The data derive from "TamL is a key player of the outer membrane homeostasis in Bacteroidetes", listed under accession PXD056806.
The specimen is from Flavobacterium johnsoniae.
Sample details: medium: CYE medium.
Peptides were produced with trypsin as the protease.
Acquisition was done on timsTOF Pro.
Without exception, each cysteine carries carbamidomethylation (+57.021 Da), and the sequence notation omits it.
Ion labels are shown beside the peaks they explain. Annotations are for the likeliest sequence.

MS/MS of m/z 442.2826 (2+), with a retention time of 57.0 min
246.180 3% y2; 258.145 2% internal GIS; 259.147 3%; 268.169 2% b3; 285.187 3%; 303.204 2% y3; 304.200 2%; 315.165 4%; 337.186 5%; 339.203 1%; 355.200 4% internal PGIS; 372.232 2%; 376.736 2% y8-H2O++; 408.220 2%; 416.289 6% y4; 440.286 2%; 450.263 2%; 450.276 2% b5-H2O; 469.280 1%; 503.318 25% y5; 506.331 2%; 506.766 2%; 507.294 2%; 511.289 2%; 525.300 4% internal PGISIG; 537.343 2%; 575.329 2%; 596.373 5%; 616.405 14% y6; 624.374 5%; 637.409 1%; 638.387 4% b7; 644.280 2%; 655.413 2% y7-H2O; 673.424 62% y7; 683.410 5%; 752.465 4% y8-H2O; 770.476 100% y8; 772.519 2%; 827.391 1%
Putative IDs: {"LPGISIGVK": "secure, 99%"}
Modified residues: none; Calculated monoisotopic mass: 882.5539 Da; Error: -3.6 ppm; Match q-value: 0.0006; Source protein: PKD domain-containing protein (SAMN05444388_101678, A0A1M5H2U2); Termini: one end was not made by the enzyme